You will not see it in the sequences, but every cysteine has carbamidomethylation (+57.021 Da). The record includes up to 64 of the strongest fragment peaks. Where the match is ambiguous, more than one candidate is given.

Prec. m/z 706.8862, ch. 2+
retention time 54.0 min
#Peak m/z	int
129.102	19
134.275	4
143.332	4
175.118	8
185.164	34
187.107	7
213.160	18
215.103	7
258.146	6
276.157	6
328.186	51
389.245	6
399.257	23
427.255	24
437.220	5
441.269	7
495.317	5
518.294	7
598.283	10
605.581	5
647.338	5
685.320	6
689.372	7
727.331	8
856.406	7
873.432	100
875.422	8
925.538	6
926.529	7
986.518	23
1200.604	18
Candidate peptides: {"LVDVLPEENKEK": "99%"}
Modified residues: none
Mass error: +1.4 ppm
Cleavages seen: 7 of 11
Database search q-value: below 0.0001
Organism: Bacillus atrophaeus
Order not shown by the fragments: L1-V2, P6-E7, N9-K10, E11-K12
Peak labels:
y(1)-H2O	129.10
a(2)	185.16
int. VD-CO	187.11
b(2)	213.16
int. VD	215.10
y(2)-H2O	258.15
y(2)	276.16
b(3)	328.19
a(4)	399.26
b(4)	427.26
y(7) 2+	437.22
y(4)	518.29
int. PEENK	598.28
y(5)	647.34
int. PEENKE	727.33
y(7)-NH3	856.41
y(7)	873.43
y(8)	986.52
y(10)	1200.60

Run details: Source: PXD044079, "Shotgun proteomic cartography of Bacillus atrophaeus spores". Species sampled: Bacillus atrophaeus ATCC 9372. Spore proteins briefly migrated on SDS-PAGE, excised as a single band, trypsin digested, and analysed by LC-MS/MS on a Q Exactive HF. Recorded for this sample: strain: ATCC 9372; material: spores; extract: SDS-PAGE single band, trypsin digest. Digestion enzyme: trypsin. Instrument | Q Exactive HF.